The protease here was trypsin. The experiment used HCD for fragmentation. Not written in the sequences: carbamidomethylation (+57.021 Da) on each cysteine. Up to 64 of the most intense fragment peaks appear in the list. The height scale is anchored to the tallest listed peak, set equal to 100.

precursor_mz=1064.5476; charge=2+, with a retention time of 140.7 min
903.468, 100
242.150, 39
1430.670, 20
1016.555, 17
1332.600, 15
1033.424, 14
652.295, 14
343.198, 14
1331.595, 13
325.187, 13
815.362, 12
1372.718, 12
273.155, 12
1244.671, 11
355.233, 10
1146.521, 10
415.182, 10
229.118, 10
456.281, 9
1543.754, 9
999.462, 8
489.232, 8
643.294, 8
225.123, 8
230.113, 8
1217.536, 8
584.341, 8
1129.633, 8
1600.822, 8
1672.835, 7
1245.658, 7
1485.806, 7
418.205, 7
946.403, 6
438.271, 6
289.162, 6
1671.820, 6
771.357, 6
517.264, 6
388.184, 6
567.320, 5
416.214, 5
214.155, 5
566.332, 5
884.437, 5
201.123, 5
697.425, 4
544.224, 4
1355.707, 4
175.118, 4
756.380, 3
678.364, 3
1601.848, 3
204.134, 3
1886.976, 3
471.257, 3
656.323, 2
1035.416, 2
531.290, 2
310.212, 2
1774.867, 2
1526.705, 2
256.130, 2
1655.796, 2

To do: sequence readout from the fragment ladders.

Precursor record: m/z 1064.5476 | charge 2+ | neutral mass 2127.081 Da.

y ions in order from the C-terminus, measured from water plus a proton (19.018):
y1 175.118: +156.100 = R
y2 289.162: +114.044 = N
y3 418.205: +129.043 = E
y4 531.290: +113.085 = L/I
y5 678.364: +147.074 = F
y7 903.468: +225.104 = a gap (could be P + Q, in either order)
y8 1016.555: +113.087 = L/I
y9 1129.633: +113.078 = L/I
y10 1244.671: +115.038 = D
y11 1372.718: +128.047 = Q
y12 1485.806: +113.088 = L/I
y13 1600.822: +115.016 = D
How far from the last y ion to MH+? 527.27 = unidentified residues

b ladder, read from the N-terminal end, beginning with a proton (1.007):
b2 229.118: +228.111 = a gap (could be D + L/I, or E + V, or M + P, in either order)
b ion 643.294: +414.176 = unidentified residues
b ion 756.380: +113.086 = L/I
b ion 884.437: +128.057 = Q
b ion 999.462: +115.025 = D

From b 229.118, y 1600.822 and the neutral mass: 299.16 = a gap (could be L/I + W, in either order)

These steps get as far as [228.111 Da][299.16 Da]DLQDLL[225.104 Da]FLENR, leaving the gaps open. Each L may be isoleucine.

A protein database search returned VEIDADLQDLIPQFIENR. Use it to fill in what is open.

228.111: VE, 228.111 by calculation
299.16: IDA, 299.148 by calculation
225.104: PQ, 225.111 by calculation
Peptide mass: 2127.085 Da (calculated).

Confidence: firm
What each peak is: 175.118 -> y1 +R, 289.162 -> y2 +N, 418.205 -> y3 +E, 531.290 -> y4 +I, 678.364 -> y5 +F, 903.468 -> y7 +PQ, 1016.555 -> y8 +I, 1129.633 -> y9 +L, 1244.671 -> y10 +D, 1372.718 -> y11 +Q, 1485.806 -> y12 +L, 1600.822 -> y13 +D, 229.118 -> b2 +VE, 643.294 -> b6, 756.380 -> b7 +L, 884.437 -> b8 +Q, 999.462 -> b9 +D, 1355.707 -> y11-NH3, 201.123 -> a2, 415.182 -> internal IDAD